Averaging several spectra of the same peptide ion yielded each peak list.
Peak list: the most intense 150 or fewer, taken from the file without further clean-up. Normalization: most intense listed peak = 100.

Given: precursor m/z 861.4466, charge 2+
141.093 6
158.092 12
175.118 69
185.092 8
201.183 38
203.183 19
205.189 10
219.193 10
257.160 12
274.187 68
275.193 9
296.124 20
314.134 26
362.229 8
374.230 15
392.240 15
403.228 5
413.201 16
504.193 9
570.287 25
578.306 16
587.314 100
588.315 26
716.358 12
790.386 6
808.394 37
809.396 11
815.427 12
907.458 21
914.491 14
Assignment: [+304.2054]-SGETEVVEPSEVR
Reliability: 0.99
Could also be: -
Mods: an iTRAQ 8-plex tag on the N-terminus
Theoretical neutral mass: 1720.8786 Da
Share of listed intensity explained: 83%
Bond coverage: 9 of 12
Protein: Heat shock protein 90-5, chloroplastic (HSP90-5, Q9SIF2)
Position in protein: 760-772
Species: Arabidopsis thaliana
Labelled peaks: 175.118 is y1, 274.187 is y2, 403.228 is y3, 587.314 is y5, 716.358 is y6, 815.427 is y7, 914.491 is y8, 392.240 is b1, 578.306 is b3, 808.394 is b5, 907.458 is b6, 158.092 is y1-NH3, 257.160 is y2-NH3, 570.287 is y5-NH3, 790.386 is b5-H2O, 185.092 is internal PS, 296.124 is internal EPS-H2O, 314.134 is internal EPS, 413.201 is internal VEPS, 275.193 is y2 13C, 588.315 is y5 13C, 809.396 is b5 13C

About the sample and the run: This one is from Arabidopsis thaliana. Note that fragmentation was by HCD.